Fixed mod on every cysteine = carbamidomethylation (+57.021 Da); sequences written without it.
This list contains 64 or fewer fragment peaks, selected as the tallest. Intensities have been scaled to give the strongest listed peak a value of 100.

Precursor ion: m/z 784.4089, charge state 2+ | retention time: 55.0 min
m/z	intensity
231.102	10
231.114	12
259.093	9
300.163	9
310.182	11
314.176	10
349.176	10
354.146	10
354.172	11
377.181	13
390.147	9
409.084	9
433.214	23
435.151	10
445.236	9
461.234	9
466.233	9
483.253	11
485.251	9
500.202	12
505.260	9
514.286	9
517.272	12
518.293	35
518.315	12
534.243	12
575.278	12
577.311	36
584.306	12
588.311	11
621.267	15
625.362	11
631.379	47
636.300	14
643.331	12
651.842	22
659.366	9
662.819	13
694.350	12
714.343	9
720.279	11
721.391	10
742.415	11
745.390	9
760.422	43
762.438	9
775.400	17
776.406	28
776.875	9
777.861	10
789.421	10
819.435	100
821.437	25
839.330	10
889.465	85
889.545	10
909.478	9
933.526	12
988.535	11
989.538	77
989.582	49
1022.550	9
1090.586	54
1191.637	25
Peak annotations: {"b2-18": 231.114, "b3": 377.181, "b6": 636.300, "y13-17^2": 651.842, "y7-17": 745.390, "precursor-18^2": 775.400, "y8": 819.435, "y10": 989.538, "y11": 1090.586, "y12": 1191.637}
ID: FTQTTGIGSVQVSSR (90%)
PTMs: none
Monoisotopic mass: 1566.8002 Da
Precursor error: +2.0 ppm
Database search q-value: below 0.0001
Protein's organism: Schizosaccharomyces pombe
Observed mass: 1566.803 Da

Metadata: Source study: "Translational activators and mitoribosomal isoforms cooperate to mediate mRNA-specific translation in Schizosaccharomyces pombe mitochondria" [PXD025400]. The sample was prepared from Schizosaccharomyces pombe 927. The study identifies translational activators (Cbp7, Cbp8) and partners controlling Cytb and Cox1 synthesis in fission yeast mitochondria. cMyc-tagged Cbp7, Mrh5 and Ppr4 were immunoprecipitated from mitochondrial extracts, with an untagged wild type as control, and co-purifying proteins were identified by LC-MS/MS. The protein sample was treated with trypsin for digestion. Mass spectrometer: timsTOF Pro.